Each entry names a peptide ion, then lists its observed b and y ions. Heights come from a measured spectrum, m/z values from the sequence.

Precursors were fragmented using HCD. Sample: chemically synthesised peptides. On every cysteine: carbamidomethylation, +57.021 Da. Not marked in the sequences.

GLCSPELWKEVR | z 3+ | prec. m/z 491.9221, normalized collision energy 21
171.113: 10 b2
274.187: 3 y2
331.143: 6 b3
528.795: 14 y8^2+
572.311: 36 y9^2+
652.327: 100 y10^2+
717.404: 1 y5
1056.584: 2 y8

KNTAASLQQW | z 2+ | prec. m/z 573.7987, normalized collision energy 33
205.097: 100 y1
243.145: 12 b2
333.156: 37 y2
343.695: 6 b7^2+
344.193: 10 b3
407.725: 4 b8^2+
415.230: 12 b4
461.214: 4 y3
471.754: 4 b9^2+
486.267: 29 b5
573.299: 53 b6
574.298: 15 y4
686.383: 38 b7
814.442: 28 b8
942.500: 15 b9

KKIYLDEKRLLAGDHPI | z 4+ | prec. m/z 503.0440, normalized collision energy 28
129.102: 39 b2^2+
132.102: 5 y1
229.155: 100 y2
257.197: 5 b2
305.153: 2 y6^2+
323.718: 2 b5^2+
366.214: 2 y3
370.281: 3 b3
373.893: 3 y10^3+
381.231: 3 b6^2+
416.907: 51 y11^3+
445.753: 1 b7^2+
455.249: 6 y12^3+
467.626: 2 b11^3+
492.944: 4 y13^3+
496.288: 3 y9^2+
533.345: 3 b4
538.262: 6 y5
547.298: 6 y14^3+
548.654: 6 b14^3+
560.335: 11 y10^2+
594.340: 29 b15^3+
609.299: 7 y6
624.857: 13 y11^2+
626.691: 1 b16^3+
627.691: 40 y16^3+
646.429: 2 b5
682.370: 23 y12^2+
738.912: 8 y13^2+
761.456: 16 b6
820.444: 9 y14^2+
822.478: 22 b14^2+
876.986: 3 y15^2+
890.498: 2 b7